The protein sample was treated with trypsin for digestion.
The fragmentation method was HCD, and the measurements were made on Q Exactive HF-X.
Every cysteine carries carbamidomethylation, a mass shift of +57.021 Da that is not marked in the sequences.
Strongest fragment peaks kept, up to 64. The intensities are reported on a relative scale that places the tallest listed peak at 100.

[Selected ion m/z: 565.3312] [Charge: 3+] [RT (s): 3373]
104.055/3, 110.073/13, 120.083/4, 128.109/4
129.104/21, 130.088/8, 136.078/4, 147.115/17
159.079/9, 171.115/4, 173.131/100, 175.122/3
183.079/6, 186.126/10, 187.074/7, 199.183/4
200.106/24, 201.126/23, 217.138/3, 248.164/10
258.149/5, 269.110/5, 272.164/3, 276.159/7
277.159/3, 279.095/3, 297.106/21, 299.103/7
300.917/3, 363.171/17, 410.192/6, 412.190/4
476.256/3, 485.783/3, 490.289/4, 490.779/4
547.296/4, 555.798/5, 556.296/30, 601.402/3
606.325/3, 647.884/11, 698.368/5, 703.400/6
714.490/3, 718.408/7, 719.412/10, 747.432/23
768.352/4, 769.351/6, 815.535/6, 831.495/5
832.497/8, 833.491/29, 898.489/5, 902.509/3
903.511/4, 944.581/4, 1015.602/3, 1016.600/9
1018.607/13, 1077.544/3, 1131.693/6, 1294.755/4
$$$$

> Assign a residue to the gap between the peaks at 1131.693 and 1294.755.
The interval measures 163.062 and matches tyrosine (Y), residue mass 163.063.

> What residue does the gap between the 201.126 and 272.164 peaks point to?
The observed gap, 71.038, agrees with the residue mass of alanine (A), 71.037.

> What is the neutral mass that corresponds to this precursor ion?
1692.972 Da, obtained as 3 × (m/z − 1.00728).

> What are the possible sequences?
  SIAQYIGKPFSLIEK - confident

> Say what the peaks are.
a2 at 173.13 | y7 at 833.49 | int. AQ at 200.11 | b2 at 201.13 | y13^2+ at 747.43 | y1-18 at 129.10 | y1 at 147.12 | int. AQY at 363.17 | y9 at 1018.61 | y11^2+ at 647.88 | int. GK at 186.13 | y6-17 at 719.41 | y1-17 at 130.09 | y2 at 276.16 | y12-17^2+ at 703.40 | y10 at 1131.69 | y2-18 at 258.15 | y11 at 1294.76 | int. IG at 171.12 | imm. F at 120.08 | imm. Y at 136.08 | int. IAQY at 476.26 | b3 at 272.16 | int. YI at 277.16

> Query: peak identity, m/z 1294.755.
Peak at m/z 1294.755, assigned y11: the last 11 residues (YIGKPFSLIEK), charge 1+.

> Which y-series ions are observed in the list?
y1, y2, y7, y9, y10, y11 and y13.

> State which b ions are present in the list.
b2 and b3.

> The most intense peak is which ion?
That's a2 at m/z 173.131, in other words the first 2 residues (SI), charge 1+, minus CO.